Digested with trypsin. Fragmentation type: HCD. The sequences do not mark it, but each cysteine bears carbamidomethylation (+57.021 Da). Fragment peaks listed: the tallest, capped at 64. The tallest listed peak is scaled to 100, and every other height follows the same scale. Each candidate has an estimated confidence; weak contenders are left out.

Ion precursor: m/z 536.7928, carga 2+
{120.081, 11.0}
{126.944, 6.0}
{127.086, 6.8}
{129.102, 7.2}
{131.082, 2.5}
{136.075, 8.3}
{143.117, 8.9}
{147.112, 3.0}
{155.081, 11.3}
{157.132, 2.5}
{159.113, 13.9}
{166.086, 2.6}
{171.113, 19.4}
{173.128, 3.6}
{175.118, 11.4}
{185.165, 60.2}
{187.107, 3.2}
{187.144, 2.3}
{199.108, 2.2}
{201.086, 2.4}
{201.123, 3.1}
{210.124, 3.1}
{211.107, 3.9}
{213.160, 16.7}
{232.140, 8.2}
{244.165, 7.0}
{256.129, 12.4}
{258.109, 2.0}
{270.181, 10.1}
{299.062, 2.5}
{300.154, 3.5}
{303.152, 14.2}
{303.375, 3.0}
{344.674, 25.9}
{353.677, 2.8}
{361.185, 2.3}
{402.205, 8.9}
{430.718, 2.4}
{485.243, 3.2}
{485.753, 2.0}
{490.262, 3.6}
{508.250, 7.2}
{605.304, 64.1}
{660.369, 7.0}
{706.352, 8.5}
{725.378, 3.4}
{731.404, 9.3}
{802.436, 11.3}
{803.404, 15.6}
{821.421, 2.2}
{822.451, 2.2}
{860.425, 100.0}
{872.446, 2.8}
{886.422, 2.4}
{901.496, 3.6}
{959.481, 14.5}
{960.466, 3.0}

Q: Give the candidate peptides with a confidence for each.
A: LVGPTPFEGR
How sure: 0.99
Alternative assignments: none close

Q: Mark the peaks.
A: 120.081 immonium F, 127.086 internal GP-28, 155.081 internal GP, 171.113 internal PT-28, 175.118 y1, 185.165 a2, 199.108 internal PT, 213.160 b2, 232.140 y2, 256.129 internal GPT, 270.181 b3, 303.152 y5(2+), 344.674 y6-18(2+), 353.677 y6(2+), 361.185 y3, 402.205 y7(2+), 430.718 y8(2+), 508.250 y4, 605.304 y5, 706.352 y6, 803.404 y7, 860.425 y8, 959.481 y9

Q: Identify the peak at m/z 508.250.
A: Ion: y4. m/z: 508.250. Corresponds to the last 4 residues (FEGR), charge 1+.